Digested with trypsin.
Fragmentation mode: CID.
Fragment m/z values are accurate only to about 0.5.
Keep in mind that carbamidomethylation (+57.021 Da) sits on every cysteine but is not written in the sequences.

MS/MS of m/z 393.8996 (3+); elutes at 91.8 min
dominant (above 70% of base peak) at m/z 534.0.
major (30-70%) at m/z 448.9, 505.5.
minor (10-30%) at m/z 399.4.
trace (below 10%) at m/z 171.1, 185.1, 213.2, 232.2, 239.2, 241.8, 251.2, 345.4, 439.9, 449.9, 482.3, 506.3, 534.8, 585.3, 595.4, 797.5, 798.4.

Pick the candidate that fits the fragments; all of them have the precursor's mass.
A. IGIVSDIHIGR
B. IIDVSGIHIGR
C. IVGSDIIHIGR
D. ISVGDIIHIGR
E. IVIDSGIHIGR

A, that is, IGIVSDIHIGR.

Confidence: 99%
Assigned peaks: 534.0 = y10^2, 448.9 = y8^2, 505.5 = y9^2, 399.4 = y7^2, 241.8 = y4^2, 482.3 = y4, 171.1 = b2, 585.3 = b6, 797.5 = y7, 345.4 = y3, 232.2 = y2, 595.4 = y5, 798.4 = y7 iso1